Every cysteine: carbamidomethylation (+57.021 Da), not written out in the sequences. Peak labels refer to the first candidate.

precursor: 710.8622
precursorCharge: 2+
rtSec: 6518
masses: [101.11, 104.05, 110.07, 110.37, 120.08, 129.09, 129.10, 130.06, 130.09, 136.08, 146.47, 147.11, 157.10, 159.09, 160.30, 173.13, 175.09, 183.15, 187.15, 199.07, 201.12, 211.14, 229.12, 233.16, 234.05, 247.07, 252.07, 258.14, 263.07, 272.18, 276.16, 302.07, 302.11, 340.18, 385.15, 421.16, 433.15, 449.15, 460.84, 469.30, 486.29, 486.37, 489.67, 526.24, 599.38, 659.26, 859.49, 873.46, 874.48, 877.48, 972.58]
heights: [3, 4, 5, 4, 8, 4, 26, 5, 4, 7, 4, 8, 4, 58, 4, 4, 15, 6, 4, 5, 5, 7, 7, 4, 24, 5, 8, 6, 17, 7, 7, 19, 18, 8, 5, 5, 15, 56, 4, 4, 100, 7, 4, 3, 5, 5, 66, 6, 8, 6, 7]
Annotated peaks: 147.11 y1+, 276.16 y2+, 486.29 y4+, 599.38 y5+, 859.49 y7+, 972.58 y8+, 263.07 b2+, 449.15 b3+, 129.10 y1-H2O+, 130.09 y1-NH3+, 258.14 y2-H2O+, 199.07 b2-CH4SO+, 385.15 b3-CH4SO+, 421.16 a3+, 183.15 internal-LP-CO, 211.14 internal-LP, 302.11 internal-DW, 340.18 internal-PIE, 101.11 imm K, 104.05 imm M, 136.08 imm Y, 159.09 imm W
Possible sequences:
1. M[+15.9949]DWLPYIPIEK (confident, 99%)
Modifications: oxidation on M1; Formula: C68H101N13O18S; Mass error: -0.7 ppm; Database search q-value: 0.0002; Measured neutral mass: 1419.710 Da; Order not shown by the fragments: M1-D2, P5-Y6, P8-I9

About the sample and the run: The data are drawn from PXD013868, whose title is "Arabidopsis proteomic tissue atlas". Sample organism: Arabidopsis thaliana. Sample details: strain: Columbia-0; genotype: wild type. Enzyme: trypsin. Fragment spectra were generated by HCD and measured on Q Exactive HF.